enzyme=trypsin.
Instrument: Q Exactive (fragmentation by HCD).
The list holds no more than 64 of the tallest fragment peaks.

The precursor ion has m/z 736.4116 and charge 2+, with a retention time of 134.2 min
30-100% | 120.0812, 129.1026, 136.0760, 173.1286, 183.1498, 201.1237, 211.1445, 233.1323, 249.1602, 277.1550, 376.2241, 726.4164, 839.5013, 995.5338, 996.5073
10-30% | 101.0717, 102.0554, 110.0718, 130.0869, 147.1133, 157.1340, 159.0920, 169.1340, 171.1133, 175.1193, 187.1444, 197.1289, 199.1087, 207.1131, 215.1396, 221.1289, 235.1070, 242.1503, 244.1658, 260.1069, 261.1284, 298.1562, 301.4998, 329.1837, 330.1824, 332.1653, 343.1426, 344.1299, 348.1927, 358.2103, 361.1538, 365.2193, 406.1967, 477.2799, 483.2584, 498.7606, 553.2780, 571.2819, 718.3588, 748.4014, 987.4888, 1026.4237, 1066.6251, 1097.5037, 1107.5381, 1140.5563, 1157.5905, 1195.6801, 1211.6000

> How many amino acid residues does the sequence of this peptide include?
14 amino acid residues.

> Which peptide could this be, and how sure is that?
YLEAGVLPSALNPK
Confidence: 99%
Could also be: none

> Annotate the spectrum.
E immonium at 102.0554, y1-H2O at 129.1026, y1-NH3 at 130.0869, Y immonium at 136.0760, y1 at 147.1133, y2 at 244.1658, a2 at 249.1602, b2 at 277.1550, y3 at 358.2103, b3 at 406.1967, internal PSALN at 483.2584, y7 at 726.4164, y8 at 839.5013, y11 at 1066.6251, y12 at 1195.6801

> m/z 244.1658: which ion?
The identity of the m/z 244.1658 peak is y2: the last 2 residues (PK), charge 1+.

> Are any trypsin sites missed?
No, none.

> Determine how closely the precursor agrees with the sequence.
The calculated m/z comes out at 736.4114, for an error of +0.3 ppm.